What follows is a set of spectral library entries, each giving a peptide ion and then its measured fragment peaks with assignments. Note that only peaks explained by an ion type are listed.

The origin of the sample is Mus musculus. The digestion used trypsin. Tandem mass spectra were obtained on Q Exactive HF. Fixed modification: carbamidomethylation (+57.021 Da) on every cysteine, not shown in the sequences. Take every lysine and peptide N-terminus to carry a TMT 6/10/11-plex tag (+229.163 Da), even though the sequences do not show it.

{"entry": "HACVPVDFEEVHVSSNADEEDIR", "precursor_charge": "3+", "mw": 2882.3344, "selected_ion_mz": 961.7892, "masses": [102.055,110.072,120.081,158.093,169.134,175.119,197.129,209.140,230.170,235.108,237.135,259.093,263.103,271.177,277.119,288.203,299.652,312.155,339.234,349.186,367.229,392.146,403.230,406.161,438.267,459.222,504.761,532.273,570.302,588.265,598.298,642.816,643.315,661.316,669.371,697.366,707.339,717.309,847.382,893.489,1008.515,1048.455,1135.488,1234.557,1284.625,1371.614,1413.671,1512.733], "heights": [38,842,149,59,82,312,45,211,537,66,186,54,42,62,46,1000,72,293,98,100,252,44,55,36,176,41,271,57,78,62,461,47,56,197,220,720,49,57,37,113,240,84,334,196,47,90,93,43], "ion": ["imm. E","imm. H","imm. F","y1-NH3","internal VP-CO","y1","internal VP","internal VH-CO","whole tag","internal DF-CO","internal VH","internal EE","internal DF","y2-NH3","internal FE","y2","b3^2","internal PVD","a1","b4^2","b1","internal DFE","y3","internal FEE","b2","internal PVDF","b7^2","y4","a3","internal PVDFE","b3","b9^2","b9^2 iso1","y5","a4","b4","b10^2","internal PVDFEE","y7","b6","b7","y9","y10","y11","b9","y12","b10","b11"]}
Estimated probability: 0.99

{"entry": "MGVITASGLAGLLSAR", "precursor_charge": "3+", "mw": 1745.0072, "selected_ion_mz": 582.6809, "masses": [141.066,143.118,145.097,158.093,159.077,171.113,173.092,175.119,229.130,230.171,242.150,246.156,316.162,333.189,333.216,361.211,418.233,429.247,446.273,489.307,517.302,616.380,630.386,687.415,713.424,731.434,800.500,802.470,857.523,889.504,928.514,944.555,946.524], "heights": [48,129,50,114,50,83,53,281,84,515,127,76,124,160,58,131,296,51,192,266,1000,680,672,578,331,312,74,107,142,122,154,119,276], "ion": ["internal AS-H2O","internal GL-CO","internal TA-CO","y1-NH3","internal AS","internal GL","internal TA","y1","y2-NH3","whole tag","internal GLA","y2","y3-NH3","y3","a1","b1","b2","y4-NH3","y4","a3","b3","y6","b4","y7","b5-H2O","b5","y8","b6","y9","b7","b8-H2O","y10","b8"]}
Estimated probability: 0.99

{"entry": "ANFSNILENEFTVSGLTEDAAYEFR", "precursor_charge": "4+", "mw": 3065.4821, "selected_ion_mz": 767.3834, "masses": [102.056,120.081,136.076,158.093,175.119,203.103,215.139,216.098,226.083,230.170,231.098,231.113,243.134,244.093,249.124,293.114,301.208,305.161,322.188,346.123,355.125,373.134,391.162,415.251,451.230,534.324,562.320,614.294,631.342,649.352,685.333,735.401,745.386,756.369,763.395,848.484,871.396,876.480,989.565,1000.438,1101.484,1118.608,1271.591,1358.624], "heights": [95,337,116,73,181,62,45,47,103,72,57,75,59,168,61,44,53,94,305,49,42,43,46,198,77,64,193,176,92,171,204,104,83,337,1000,133,237,409,159,124,145,108,52,97], "ion": ["imm. E","imm. F","imm. Y","y1-NH3","y1","internal TE-CO","internal LT","internal EN-CO","internal EN-H2O","whole tag","internal TE","internal FT-H2O","internal LE","internal EN","internal FT","internal YE","b1","y2-NH3","y2","internal TED","internal ENE-H2O","internal ENE","internal NEF","b2","y3","a3","b3","y4","b4-H2O","b4","y5","a5","b5-H2O","y6","b5","a6","y7","b6","b7","y8","y9","b8","y11","y12"]}
Estimated probability: 0.99